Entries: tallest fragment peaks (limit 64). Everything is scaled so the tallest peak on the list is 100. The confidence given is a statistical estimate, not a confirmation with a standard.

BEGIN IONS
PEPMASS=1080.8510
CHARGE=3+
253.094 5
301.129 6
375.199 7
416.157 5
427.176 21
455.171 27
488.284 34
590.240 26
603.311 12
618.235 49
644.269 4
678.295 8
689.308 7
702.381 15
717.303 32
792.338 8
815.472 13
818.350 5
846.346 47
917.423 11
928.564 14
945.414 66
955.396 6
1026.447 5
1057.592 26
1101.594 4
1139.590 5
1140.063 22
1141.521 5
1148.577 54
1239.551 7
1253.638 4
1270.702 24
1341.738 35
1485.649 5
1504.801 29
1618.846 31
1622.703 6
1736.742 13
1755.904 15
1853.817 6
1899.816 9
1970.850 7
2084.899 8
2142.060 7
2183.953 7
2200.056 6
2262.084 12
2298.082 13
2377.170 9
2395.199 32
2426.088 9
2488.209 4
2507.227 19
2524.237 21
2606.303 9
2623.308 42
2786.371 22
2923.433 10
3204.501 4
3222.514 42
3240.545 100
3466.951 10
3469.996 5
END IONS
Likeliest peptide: MADHYVEVPGGTNNHNYANVELIVDIAER
Conf.: very strong
PTMs: none
Elemental formula: C140H214N40O47S
Mass error: +0.2 ppm
Intensity explained: 83%
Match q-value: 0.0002
Protein: Biotin carboxylase (SMACR_09567, A0A8S8ZG96)
Species: Sordaria macrospora
Residues the ladder does not order: M1-D3, P9-G10, G11-N14, E21-L22, A27-R29
Peak annotations: {"y3": 375.20, "y4": 488.28, "y5": 603.31, "y6": 702.38, "y9": 1057.59, "y11": 1270.70, "y12": 1341.74, "y13": 1504.80, "y14": 1618.85, "y15": 1755.90, "y19": 2142.06, "y21^2": 1148.58, "y22": 2395.20, "y23": 2524.24, "y24": 2623.31, "y25": 2786.37, "y26": 2923.43, "b4": 455.17, "b5": 618.24, "b6": 717.30, "b7": 846.35, "b8": 945.41, "b14": 1485.65, "b15": 1622.70, "b16": 1736.74, "b17": 1899.82, "b18": 1970.85, "b19": 2084.90, "b20": 2183.95, "b22": 2426.09, "y21-NH3^2": 1140.06, "y23-NH3": 2507.23, "y24-NH3": 2606.30, "b12-H2O": 1239.55, "a4": 427.18, "a5": 590.24, "a6": 689.31, "a7": 818.35, "a8": 917.42, "precursor": 3240.55, "int DH": 253.09, "int HY": 301.13, "int DHY": 416.16}

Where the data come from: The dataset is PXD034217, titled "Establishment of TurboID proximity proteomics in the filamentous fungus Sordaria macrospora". The sample was sourced from Sordaria macrospora. Sample details: material: mycelium; medium: Sordaria Westergaard's medium with 50 nM biotin and 40 mg/L arginine; time: 4 days growth; treatment: biotin boost 10 µM, 30 min; extract: biotin affinity purification (Strep-Tactin). Enzymatic digestion was performed using trypsin. The instrument was Q Exactive HF. These are deconvoluted peaks, so an ion of higher charge, the precursor included, can appear at its 1+ m/z.